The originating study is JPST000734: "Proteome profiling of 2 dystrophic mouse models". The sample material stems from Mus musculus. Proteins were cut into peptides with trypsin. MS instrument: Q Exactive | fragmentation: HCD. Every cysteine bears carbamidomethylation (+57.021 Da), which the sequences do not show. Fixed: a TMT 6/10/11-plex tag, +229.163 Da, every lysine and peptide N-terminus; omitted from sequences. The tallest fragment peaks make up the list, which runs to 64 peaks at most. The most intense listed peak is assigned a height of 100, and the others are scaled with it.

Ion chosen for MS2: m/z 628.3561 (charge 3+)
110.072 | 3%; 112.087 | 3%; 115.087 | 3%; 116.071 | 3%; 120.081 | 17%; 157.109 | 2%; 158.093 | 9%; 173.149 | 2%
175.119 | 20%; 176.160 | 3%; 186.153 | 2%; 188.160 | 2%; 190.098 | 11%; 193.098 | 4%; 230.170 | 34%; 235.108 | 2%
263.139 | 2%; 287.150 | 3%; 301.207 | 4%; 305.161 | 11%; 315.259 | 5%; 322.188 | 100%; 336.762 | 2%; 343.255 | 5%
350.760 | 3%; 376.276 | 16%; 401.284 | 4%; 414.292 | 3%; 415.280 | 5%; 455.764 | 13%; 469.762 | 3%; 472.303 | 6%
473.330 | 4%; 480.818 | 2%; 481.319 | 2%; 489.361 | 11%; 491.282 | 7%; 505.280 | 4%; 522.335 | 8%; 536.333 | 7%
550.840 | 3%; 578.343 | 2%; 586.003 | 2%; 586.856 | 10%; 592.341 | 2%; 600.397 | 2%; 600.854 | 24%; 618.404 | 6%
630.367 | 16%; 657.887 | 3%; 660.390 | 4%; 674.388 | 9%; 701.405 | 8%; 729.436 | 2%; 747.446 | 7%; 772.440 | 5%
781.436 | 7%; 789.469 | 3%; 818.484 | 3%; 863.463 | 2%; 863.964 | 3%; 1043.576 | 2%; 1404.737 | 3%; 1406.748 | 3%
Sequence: LKENQEFVN[+0.9840]FR [secure, 99%]
Modifications: deamidation on N9 | Explained intensity: 56% | From protein: Protein NipSnap homolog 2 (Nipsnap2, O55126) | Location: 139-149 | Organism: Mus musculus | Measured neutral mass: 1882.046 Da | Stretches of unproven order: V8-N9
Peak identities: y1 at 175.119 | y2 at 322.188 | b1 at 343.255 | b2^2 at 350.760 | b3^2 at 415.280 | b4^2 at 472.303 | b5^2 at 536.333 | b6^2 at 600.854 | b7^2 at 674.388 | b9^2 at 781.436 | y1-H2O at 157.109 | y1-NH3 at 158.093 | y2-NH3 at 305.161 | b6-NH3^2 at 592.341 | a1 at 315.259 | Imm-R-NH3 at 112.087 | Imm-F at 120.081 | tag ion at 230.170